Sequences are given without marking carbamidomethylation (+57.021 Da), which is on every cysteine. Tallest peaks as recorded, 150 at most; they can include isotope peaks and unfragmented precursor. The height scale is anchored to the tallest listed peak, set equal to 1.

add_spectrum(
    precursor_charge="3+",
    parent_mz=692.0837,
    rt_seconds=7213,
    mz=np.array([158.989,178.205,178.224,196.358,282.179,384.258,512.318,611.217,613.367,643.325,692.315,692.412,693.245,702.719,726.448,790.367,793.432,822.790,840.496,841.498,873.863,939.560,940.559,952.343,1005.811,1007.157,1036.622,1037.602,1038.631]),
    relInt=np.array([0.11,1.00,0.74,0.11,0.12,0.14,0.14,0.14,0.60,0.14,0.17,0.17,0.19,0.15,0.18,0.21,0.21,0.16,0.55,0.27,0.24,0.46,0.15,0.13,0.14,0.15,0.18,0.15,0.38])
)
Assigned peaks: y5 (613.367), y7 (840.496), y8 (939.560), y9 (1038.631), y7 isotope (841.498), b10 (1036.622), y6 (726.448), y8 isotope (940.559), b5 (512.318), b4 (384.258)
Putative peptide: VGKVQPSVLQVVNLPIVER
Estimated probability: 90%
Modifications: none; Elemental formula: C94H164N26O26; Matched intensity: 41%; Backbone bonds with an ion: 7 of 18; Specificity: one end was not made by the enzyme

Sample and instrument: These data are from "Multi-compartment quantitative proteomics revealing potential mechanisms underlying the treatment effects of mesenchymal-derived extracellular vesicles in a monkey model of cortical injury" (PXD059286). Source organism: Macaca mulatta. Sample conditions: material: depleted plasma; health: cortical injury of primary motor cortex; time: 14 days after injury (before second infusion). enzyme=trypsin. Mass spectrometer: Orbitrap Fusion Lumos. Fragmentation method: HCD.